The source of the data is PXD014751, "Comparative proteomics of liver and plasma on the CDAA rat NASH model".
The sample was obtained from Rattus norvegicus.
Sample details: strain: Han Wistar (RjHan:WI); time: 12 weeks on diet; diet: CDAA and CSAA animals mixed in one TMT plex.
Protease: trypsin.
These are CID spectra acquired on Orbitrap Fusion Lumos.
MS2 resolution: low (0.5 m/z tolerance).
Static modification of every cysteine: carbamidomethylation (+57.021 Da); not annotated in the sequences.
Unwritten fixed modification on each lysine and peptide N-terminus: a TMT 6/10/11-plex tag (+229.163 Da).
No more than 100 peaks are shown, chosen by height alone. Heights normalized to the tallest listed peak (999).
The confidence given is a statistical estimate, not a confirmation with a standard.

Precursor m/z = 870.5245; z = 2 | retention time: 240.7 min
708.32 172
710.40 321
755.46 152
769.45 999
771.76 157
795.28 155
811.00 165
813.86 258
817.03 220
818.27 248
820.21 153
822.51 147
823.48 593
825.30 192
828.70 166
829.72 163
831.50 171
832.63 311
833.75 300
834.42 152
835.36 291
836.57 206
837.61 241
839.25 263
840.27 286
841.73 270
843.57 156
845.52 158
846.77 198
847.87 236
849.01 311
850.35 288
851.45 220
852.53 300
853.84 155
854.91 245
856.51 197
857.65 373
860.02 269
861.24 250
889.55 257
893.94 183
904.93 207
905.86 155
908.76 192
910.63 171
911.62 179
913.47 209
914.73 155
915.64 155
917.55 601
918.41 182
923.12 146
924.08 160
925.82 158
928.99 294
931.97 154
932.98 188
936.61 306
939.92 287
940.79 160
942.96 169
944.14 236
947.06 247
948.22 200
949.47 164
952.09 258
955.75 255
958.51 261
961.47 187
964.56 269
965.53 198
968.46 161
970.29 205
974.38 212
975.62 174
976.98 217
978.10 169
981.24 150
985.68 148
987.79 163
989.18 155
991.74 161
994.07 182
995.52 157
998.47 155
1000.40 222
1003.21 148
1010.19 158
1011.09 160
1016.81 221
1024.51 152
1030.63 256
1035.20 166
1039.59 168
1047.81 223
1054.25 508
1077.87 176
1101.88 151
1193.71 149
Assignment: FGLYLPLFKPS (confidence 0.35); alternatively other (confidence 0.65)
Precursor neutral mass: 1739.034 Da
Fragment annotation: y6 at 917.55, y7 +L at 1030.63, y8 +Y at 1193.71, b4 at 710.40, b5 +L at 823.48, b9²⁺ at 769.45, y6 13C at 918.41